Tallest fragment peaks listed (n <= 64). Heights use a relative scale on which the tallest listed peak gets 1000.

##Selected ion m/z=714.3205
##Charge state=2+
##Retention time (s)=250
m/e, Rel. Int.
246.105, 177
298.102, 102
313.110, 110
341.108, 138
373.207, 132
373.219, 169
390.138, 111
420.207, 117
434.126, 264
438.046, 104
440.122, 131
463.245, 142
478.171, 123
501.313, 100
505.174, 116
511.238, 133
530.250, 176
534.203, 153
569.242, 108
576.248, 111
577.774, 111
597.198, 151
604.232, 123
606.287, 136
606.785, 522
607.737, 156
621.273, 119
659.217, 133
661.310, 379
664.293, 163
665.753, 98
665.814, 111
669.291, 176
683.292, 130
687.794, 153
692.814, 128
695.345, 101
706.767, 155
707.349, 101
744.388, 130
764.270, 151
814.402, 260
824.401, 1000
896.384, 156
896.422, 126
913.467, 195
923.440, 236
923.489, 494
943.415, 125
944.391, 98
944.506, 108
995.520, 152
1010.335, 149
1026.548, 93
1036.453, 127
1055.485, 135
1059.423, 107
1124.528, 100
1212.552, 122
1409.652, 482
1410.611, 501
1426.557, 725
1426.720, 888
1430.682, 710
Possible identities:
#1 TDGC[Carbamidomethyl]AVC[Carbamidomethyl]YKPTR - 0.99
Modifications: carbamidomethylation on C4 and carbamidomethylation on C7; Elemental formula: C58H94N18O20S2; Error: -4.8 ppm; Intensity explained: 22%; Bonds covered: 8 of 11; Taxon: Mus musculus; Precursor neutral mass: 1426.626 Da
Peak assignments:
824.401	y6
923.489	y7
434.126	b4
246.105	a3
373.219	y3
764.270	b7
606.287	y10^2+
604.232	b6
505.174	b5
576.248	a6
577.774	y9^2+
501.313	y4

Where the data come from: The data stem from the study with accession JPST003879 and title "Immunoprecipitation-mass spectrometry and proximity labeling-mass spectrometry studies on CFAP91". This one is from Mus musculus. Recorded for this sample: method: nanoLC-MS/MS, timsTOF Pro. Proteins were subjected to digestion with trypsin.